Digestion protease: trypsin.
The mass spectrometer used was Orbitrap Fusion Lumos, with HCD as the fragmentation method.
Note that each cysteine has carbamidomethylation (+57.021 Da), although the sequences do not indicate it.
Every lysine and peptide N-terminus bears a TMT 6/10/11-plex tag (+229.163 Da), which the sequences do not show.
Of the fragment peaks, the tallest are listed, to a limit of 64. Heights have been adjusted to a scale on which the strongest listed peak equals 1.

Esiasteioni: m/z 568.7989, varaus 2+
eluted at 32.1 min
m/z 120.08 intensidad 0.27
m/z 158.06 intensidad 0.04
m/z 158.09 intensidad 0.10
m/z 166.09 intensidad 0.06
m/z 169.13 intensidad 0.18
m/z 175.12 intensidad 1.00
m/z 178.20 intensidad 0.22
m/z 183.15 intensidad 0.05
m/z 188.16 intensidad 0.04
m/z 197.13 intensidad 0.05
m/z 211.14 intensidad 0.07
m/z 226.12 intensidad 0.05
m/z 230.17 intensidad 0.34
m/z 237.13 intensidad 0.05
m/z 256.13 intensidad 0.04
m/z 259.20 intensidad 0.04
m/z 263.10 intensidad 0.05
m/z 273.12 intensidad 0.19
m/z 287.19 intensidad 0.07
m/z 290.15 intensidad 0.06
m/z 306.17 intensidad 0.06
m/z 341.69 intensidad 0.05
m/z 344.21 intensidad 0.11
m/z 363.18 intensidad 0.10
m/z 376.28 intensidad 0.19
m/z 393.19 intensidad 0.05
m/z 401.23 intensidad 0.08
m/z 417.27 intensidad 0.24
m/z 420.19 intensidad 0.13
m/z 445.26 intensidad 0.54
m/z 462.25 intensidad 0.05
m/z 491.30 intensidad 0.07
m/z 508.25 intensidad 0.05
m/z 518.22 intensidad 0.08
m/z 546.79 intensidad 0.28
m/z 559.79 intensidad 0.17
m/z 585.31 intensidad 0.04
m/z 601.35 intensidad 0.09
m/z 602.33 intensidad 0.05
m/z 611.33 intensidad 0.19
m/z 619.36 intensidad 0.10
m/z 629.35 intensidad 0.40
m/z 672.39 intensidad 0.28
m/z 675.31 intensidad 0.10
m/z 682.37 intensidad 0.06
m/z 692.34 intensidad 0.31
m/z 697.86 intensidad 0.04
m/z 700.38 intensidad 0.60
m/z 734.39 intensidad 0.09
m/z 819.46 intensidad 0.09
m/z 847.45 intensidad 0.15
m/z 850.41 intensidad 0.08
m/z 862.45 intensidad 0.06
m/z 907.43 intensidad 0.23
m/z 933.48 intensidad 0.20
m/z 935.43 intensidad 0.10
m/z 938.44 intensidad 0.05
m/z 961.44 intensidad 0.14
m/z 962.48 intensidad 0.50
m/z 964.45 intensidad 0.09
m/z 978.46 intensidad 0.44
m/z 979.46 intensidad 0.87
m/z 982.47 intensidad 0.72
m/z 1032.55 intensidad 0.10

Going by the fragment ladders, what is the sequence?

For precursor m/z 568.7989 and charge 2+: neutral mass 1135.583 Da.

Reading the y ions from the C-terminus, with water plus a proton (19.018) as the start:
y1 175.12: +156.10 = R
y2 290.15: +115.03 = D
y4 508.25: +218.10 = perhaps A + F (order unknown)
y6 692.34: +184.09 = perhaps P + S (order unknown)
y8 850.41: +158.07 = perhaps A + S, or G + T (order unknown)
Remainder from the last y ion to MH+: 286.18 = G with the terminal +229.16

Stepping through the b ions from the N-terminus, beginning from a proton (1.007):
b1 287.19: +286.18 = G with the terminal +229.16
b2 344.21: +57.02 = G
b3 445.26: +101.05 = T
b5 629.35: +184.09 = perhaps P + S (order unknown)
b6 700.38: +71.03 = A
b7 847.45: +147.07 = F
b8 962.48: +115.03 = D
MH+ - H2O - last b ion: 156.10 = R

What the steps support is GGT[184.09]AFDR; they leave the rest open.

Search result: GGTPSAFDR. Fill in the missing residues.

184.09: PS, 184.085 by calculation
The peptide's calculated mass is 1135.582 Da.

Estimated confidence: 0.99
Fragment ions:
* 120.08 = F immonium
* 158.09 = y1-NH3
* 175.12 = y1
* 230.17 = intact tag
* 256.13 = int. GTP
* 259.20 = a1
* 263.10 = int. FD
* 273.12 = y2-NH3
* 287.19 = b1
* 290.15 = y2
* 344.21 = b2
* 417.27 = a3
* 420.19 = y3-NH3
* 445.26 = b3
* 508.25 = y4
* 518.22 = int. PSAFD
* 559.79 = parent-H2O++
* 601.35 = a5
* 611.33 = b5-H2O
* 629.35 = b5
* 672.39 = a6
* 675.31 = y6-NH3
* 682.37 = b6-H2O
* 692.34 = y6
* 700.38 = b6
* 819.46 = a7
* 847.45 = b7
* 850.41 = y8
* 962.48 = b8